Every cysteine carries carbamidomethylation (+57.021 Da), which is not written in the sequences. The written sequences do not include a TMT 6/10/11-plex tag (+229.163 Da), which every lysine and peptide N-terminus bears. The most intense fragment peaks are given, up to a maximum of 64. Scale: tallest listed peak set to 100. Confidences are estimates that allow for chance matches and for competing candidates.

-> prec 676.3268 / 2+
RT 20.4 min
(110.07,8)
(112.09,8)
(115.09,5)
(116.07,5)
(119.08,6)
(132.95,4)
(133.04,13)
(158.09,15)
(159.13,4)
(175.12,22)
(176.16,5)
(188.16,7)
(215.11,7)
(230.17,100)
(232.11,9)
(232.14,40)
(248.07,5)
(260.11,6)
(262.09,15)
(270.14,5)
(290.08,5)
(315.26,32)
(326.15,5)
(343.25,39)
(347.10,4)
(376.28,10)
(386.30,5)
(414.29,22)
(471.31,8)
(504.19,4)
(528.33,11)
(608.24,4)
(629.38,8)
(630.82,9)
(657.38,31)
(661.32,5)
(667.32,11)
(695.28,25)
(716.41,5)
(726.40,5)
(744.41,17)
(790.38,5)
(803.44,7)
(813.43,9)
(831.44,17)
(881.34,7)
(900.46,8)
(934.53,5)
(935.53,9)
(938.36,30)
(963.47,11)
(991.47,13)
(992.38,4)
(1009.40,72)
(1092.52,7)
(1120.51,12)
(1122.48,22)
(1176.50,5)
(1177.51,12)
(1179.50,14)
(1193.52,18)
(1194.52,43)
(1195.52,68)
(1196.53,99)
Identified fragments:
mz,ion
175.12,y1 +R
232.14,y2 +G
608.24,y5 +SCE
695.28,y6 +S
881.34,y8 +GE
938.36,y9 +G
1009.40,y10 +A
343.25,b1 +L
414.29,b2 +A
471.31,b3 +G
528.33,b4 +G
657.38,b5 +E
744.41,b6 +S
831.44,b7 +S
991.47,b8 +C
1120.51,b9 +E
158.09,y1-NH3
215.11,y2-NH3
504.19,y4-NH3
992.38,y10-NH3
726.40,b6-H2O
813.43,b7-H2O
315.26,a1
386.30,a2
629.38,a5
716.41,a6
803.44,a7
963.47,a8
1092.52,a9
667.32,precursor-H2O^2
248.07,int(SC)
262.09,int(CE-CO)
290.08,int(CE)
347.10,int(CEG)
112.09,immonium R-NH3
133.04,immonium C(cam)
230.17,tag ion
Peptide call: LAGGESSCEGR
Estimated confidence: high
Alternative assignments: -
PTMs: only the fixed ones | Error: -0.8 ppm | Explained intensity: 62% | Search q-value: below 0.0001 | Protein's organism: Mus musculus | Observed mass: 1350.639 Da

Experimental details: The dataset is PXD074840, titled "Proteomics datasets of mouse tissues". The biological source of the sample is Mus musculus. Protease for the digest: trypsin. Setup: Orbitrap Exploris 240, HCD.